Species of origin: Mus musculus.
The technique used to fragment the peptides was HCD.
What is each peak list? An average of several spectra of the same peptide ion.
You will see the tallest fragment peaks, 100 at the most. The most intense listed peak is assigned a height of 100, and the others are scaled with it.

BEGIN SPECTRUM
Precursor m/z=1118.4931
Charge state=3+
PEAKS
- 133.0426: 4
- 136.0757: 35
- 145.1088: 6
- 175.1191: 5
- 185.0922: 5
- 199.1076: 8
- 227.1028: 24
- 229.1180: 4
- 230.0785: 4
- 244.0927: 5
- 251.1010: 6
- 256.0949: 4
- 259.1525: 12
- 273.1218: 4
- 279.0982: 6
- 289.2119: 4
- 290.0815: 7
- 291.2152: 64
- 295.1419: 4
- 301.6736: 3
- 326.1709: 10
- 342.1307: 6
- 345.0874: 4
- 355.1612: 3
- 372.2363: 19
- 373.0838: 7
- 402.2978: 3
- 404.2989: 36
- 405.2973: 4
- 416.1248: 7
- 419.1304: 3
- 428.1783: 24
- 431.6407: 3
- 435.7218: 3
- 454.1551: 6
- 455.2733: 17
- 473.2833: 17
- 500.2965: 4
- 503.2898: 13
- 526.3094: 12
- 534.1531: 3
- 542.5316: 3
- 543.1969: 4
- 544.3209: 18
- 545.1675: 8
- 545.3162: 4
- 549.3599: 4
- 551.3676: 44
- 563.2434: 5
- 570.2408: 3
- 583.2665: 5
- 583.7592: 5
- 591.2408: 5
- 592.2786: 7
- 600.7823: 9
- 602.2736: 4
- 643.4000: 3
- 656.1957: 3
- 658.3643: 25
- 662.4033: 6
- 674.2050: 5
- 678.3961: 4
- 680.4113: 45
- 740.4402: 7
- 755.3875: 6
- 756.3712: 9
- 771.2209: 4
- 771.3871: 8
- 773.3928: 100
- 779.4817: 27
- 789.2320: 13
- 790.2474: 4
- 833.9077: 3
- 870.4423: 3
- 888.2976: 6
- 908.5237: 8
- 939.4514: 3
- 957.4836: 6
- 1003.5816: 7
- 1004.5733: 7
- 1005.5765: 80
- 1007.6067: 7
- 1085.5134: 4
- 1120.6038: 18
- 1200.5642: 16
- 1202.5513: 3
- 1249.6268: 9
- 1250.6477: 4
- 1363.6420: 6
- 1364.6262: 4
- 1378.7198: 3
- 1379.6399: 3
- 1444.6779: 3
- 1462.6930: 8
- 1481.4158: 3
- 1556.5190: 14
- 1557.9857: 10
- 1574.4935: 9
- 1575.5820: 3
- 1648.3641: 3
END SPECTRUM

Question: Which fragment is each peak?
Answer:
291.2152  y1+ +K(itraq4)
404.2989  y2+ +L
551.3676  y3+ +F
680.4113  y4+ +E
779.4817  y5+ +V
908.5237  y6+ +E
1005.5765  y7+ +P
503.2898  y7++
1120.6038  y8+ +D
259.1525  b1+ +(itraq4)-N
372.2363  b2+ +L
473.2833  b3+ +T
544.3209  b4+ +A
658.3643  b5+ +N
773.3928  b6+ +D
870.4423  b7+ +P
957.4836  b8+ +S
1200.5642  b10+ +QD
1363.6420  b11+ +Y
1462.6930  b12+ +V
662.4033  y4-H2O+
455.2733  b3-H2O+
526.3094  b4-H2O+
755.3875  b6-H2O+
756.3712  b6-NH3+
1444.6779  b12-H2O+
185.0922  int(PS)
199.1076  int(PE-CO)
227.1028  int(PE)
229.1180  int(EV)
230.0785  int(ND)
244.0927  int(QD)
251.1010  int(DY-CO)
279.0982  int(DY)
290.0815  int(C(cam)E)
326.1709  int(PEV)
342.1307  int(EDP)
419.1304  int(C(cam)EE)
428.1783  int(DPSQ)
534.1531  int(DC(cam)EE)
591.2408  int(PSQDY)
602.2736  int(PEVEF)
133.0426  C(cam) immonium
136.0757  Y immonium
145.1088  tag ion
405.2973  y2+ isotope
545.3162  b4+ isotope
1364.6262  b11+ isotope

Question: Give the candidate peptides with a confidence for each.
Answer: {"(itraq4)-NLTANDPSQDYVAS(ph)DC(cam)EEDPEVEFLK(itraq4)": 0.99}

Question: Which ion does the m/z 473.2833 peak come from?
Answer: The peak at m/z 473.2833 is the ion b3+, which here means the first 3 residues (NLT), charge 1+.

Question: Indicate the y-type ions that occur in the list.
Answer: y1, y2, y3, y4, y5, y6, y7 and y8.